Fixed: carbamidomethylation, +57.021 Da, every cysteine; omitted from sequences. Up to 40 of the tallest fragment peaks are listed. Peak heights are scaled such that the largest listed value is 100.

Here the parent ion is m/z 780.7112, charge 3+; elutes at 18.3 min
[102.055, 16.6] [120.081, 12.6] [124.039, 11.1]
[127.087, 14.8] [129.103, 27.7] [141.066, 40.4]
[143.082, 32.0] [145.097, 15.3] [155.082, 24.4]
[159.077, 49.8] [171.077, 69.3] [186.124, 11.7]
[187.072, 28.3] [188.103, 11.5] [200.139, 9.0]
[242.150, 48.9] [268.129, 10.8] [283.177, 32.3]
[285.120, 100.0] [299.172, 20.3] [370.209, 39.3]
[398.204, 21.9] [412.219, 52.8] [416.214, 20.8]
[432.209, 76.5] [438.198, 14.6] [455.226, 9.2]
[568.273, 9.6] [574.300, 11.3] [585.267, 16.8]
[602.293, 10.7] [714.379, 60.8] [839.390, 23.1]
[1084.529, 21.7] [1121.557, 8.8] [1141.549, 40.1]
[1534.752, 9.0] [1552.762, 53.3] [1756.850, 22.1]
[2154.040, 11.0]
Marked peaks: 416.214 [y4], 714.379 [y7 +P(ox)GK], 1084.529 [y11], 1141.549 [y12 +G], 1552.762 [y16], 1756.850 [y18 +GF], 2154.040 [y22], 187.072 [b2 +GE], 129.103 [y1-18], 398.204 [y4-18], 1534.752 [y16-18], 159.077 [a2], 283.177 [internal KGP], 285.120 [internal P(ox)GN], 299.172 [internal GP(ox)K], 370.209 [internal KGPS], 412.219 [internal P(ox)GP(ox)K], 455.226 [internal P(ox)GNIG], 568.273 [internal P(ox)GKPGD], 602.293 [internal P(ox)GNIGF], 102.055 [Imm-E], 120.081 [Imm-F]
Call: GEP(ox)GNIGFP(ox)GP(ox)KGPSGEP(ox)GKPGDK (very low, 30%); alternatively GEP(ox)GNIGFP(ox)GP(ox)KGPSGEPGKP(ox)GDK (very low, 5%)
The site of the modification is ambiguous.

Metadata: Source organism: Equus caballus. Sample conditions: material: superficial digital flexor tendon fascicles. The enzyme used for digestion was trypsin. The peptides were measured on Q Exactive.